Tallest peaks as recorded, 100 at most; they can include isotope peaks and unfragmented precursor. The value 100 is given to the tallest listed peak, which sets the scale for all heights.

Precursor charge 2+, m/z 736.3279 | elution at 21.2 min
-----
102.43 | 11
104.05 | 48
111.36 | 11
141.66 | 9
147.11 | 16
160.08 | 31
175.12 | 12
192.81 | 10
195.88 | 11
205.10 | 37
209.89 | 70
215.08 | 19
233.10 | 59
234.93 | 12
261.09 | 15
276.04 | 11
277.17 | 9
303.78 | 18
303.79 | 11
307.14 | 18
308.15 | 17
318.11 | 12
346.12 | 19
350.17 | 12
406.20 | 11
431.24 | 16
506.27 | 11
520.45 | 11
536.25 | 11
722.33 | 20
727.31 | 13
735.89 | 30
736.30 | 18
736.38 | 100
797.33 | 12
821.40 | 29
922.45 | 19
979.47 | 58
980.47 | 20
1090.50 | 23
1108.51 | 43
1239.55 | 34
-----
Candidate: MTMEGTVN(-nh3)GHHFK, probability 70%; or something unlisted, probability 30%
Observed mass: 1470.641 Da
Matched peaks: 104.05 -> immonium M, 147.11 -> y1, 205.10 -> a2, 215.08 -> b2-H2O, 233.10 -> b2, 261.09 -> internal ME, 318.11 -> internal MEG, 346.12 -> b3-H2O, 431.24 -> y3, 722.33 -> y6, 727.31 -> p-H2O 2+, 821.40 -> y7, 922.45 -> y8, 979.47 -> y9, 980.47 -> y9 13C, 1090.50 -> y10-H2O, 1108.51 -> y10, 1239.55 -> y11

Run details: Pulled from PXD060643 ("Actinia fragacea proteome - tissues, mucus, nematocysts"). The sample was obtained from Actinia fragacea. The sample: extract: SDT buffer protein extract, trypsin digest. The proteins had been digested by trypsin. Precursors were fragmented using HCD; instrument: Q Exactive HF.